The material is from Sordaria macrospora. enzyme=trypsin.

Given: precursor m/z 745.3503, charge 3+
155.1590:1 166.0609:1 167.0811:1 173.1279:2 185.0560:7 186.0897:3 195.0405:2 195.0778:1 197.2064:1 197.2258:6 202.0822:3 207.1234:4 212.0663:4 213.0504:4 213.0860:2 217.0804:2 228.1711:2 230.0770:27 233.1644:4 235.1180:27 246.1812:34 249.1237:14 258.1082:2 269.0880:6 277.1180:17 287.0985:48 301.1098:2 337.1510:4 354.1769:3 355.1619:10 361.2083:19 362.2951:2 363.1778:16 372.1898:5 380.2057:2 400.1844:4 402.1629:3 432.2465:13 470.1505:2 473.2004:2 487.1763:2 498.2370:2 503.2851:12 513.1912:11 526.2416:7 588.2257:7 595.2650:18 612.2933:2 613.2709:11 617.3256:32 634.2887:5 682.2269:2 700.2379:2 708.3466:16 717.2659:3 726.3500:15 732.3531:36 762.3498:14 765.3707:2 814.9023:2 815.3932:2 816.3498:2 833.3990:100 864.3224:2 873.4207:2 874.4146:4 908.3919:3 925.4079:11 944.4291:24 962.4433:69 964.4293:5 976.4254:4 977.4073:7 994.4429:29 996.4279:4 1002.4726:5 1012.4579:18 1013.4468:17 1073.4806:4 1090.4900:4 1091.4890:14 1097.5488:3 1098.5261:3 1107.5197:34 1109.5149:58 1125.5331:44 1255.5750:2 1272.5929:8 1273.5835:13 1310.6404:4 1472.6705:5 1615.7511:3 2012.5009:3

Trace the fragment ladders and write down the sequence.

Precursor m/z 745.3503 at 3+ works out to 2233.029 Da neutral mass.

Stepping through the y ions from the C-terminus, beginning from water plus a proton (19.018):
y2 246.1812: +227.1634 = a mass that would fit K + V
y3 361.2083: +115.0271 = D
y4 432.2465: +71.0382 = A
y5 503.2851: +71.0386 = A
y6 617.3256: +114.0405 = N
y7 732.3531: +115.0275 = D
y8 833.3990: +101.0459 = T
y9 962.4433: +129.0443 = E
y10 1109.5149: +147.0716 = F
MH+ - last y ion: 1124.52 = a stretch of undetermined residues

b ions in order from the N-terminus, measured from a proton (1.007):
b2 230.0770: +229.0697 = a mass that would fit D + N
b3 287.0985: +57.0215 = G
b4 400.1844: +113.0859 = L/I
b6 634.2887: +234.1043 = a mass that would fit A + Y, or F + S, or H + P
b7 762.3498: +128.0611 = Q
b8 925.4079: +163.0581 = Y
b9 1012.4579: +87.0500 = S
b10 1125.5331: +113.0752 = L/I
b11 1272.5929: +147.0598 = F

Result: (229.0697 Da)GL(234.1043 Da)QYSLFETDNAAD(227.1634 Da), incomplete where a mass is shown. L = Leu or Ile.

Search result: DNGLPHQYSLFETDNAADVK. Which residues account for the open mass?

DN accounts for the 229.0697 gap (calc. 229.070).
PH accounts for the 234.1043 gap (calc. 234.112).
VK accounts for the 227.1634 gap (calc. 227.163).
Whole peptide: calculated 2233.029 Da, measured 2233.029.

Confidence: firm
Assigned peaks: a2+ (202.0822), internal PH-CO (207.1234), b2-H2O+ (212.0663), b2-NH3+ (213.0504), internal TD (217.0804), y2-H2O+ (228.1711), b2+ (230.0770), internal PH (235.1180), y2+ (246.1812), internal FE-CO (249.1237), internal AAD (258.1082), b3-H2O+ (269.0880), internal FE (277.1180), b3+ (287.0985), y3+ (361.2083), internal PHQ (363.1778), a4+ (372.1898), b4+ (400.1844), internal TDNA (402.1629), y4+ (432.2465), y5+ (503.2851), internal PHQY (526.2416), internal PHQYS (613.2709), y6+ (617.3256), b6+ (634.2887), y7+ (732.3531), b7+ (762.3498), y8-H2O+ (815.3932), y8+ (833.3990), b8-NH3+ (908.3919), b8+ (925.4079), y9-H2O+ (944.4291), y9+ (962.4433), b9-H2O+ (994.4429), b9+ (1012.4579), y10-H2O+ (1091.4890), b10-H2O+ (1107.5197), y10+ (1109.5149), b10+ (1125.5331), b11-NH3+ (1255.5750), b11+ (1272.5929), y13+ (1472.6705)